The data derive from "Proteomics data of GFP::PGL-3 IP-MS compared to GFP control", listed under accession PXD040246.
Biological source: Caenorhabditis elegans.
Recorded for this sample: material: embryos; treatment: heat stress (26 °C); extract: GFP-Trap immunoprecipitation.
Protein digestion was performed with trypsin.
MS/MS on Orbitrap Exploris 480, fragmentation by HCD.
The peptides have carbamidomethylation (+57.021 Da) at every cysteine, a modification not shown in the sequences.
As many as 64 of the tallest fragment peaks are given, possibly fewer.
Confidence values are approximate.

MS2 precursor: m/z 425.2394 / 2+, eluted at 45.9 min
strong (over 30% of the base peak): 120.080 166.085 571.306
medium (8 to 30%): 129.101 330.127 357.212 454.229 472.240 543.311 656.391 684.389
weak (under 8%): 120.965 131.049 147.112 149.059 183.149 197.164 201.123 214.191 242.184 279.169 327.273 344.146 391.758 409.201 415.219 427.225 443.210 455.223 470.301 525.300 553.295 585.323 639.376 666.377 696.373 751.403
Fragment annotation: y1+ = 166.085, y2+ = 279.169, b2+ = 242.184, b3+ = 357.212, b4+ = 472.240, b5+ = 571.306, b6+ = 684.389, b4-H2O+ = 454.229, b5-H2O+ = 553.295, b6-H2O+ = 666.377, a2+ = 214.191, a5+ = 543.311, a6+ = 656.391, int(DDV) = 330.127, int(LDD) = 344.146, int(LDDV) = 443.210, immonium F = 120.080
Ranking: {"KLDDVLF": "99%"}
PTMs: none
Molecular formula: C40H64N8O12
Precursor mass error: -0.1 ppm
Intensity explained: 86%
Bonds covered: 5 of 6
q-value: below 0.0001
Organism: Caenorhabditis elegans